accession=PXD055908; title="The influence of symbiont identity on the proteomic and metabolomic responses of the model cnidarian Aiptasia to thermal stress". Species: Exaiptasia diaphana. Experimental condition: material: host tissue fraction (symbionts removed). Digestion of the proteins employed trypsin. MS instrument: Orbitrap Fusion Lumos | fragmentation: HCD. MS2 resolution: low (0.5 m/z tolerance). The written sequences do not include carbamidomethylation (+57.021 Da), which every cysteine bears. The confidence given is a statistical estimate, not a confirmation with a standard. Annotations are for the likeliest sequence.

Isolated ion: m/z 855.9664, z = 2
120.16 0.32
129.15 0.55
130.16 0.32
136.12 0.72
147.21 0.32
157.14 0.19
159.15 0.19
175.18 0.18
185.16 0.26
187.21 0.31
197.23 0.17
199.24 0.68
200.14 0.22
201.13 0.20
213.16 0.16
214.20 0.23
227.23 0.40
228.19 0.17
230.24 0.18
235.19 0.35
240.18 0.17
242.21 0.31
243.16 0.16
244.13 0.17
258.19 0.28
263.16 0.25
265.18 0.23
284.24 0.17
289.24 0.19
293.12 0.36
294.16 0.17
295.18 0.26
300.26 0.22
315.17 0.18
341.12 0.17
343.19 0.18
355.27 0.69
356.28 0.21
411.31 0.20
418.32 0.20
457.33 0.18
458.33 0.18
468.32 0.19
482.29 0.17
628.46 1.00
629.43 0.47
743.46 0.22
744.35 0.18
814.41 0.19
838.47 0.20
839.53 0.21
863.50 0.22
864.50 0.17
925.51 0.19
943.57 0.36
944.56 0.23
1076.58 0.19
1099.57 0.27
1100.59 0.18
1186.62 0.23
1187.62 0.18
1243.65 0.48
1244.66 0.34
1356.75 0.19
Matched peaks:
y1 147.21
y3 289.24
y4 418.32
y6 628.46
y7 743.46
y8 814.41
y9 943.57
y11 1099.57
y12 1186.62
y13 1243.65
y14 1356.75
b2 227.23
b3 355.27
b4 468.32
y1-H2O 129.15
y9-H2O 925.51
a2 199.24
b3 isotope 356.28
y6 isotope 629.43
y9 isotope 944.56
y11 isotope 1100.59
y12 isotope 1187.62
y13 isotope 1244.66
Best hit: LLQLGSGVEADPIEAAK [secure, 99%]
Chemical formula: C75H127N19O26 | Share of listed intensity explained: 46% | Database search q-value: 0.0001 | Protein match: Uncharacterized protein (A0A913WYU5) | Location: 153-169 | Taxon: Exaiptasia diaphana | Neutral mass: 1709.918 Da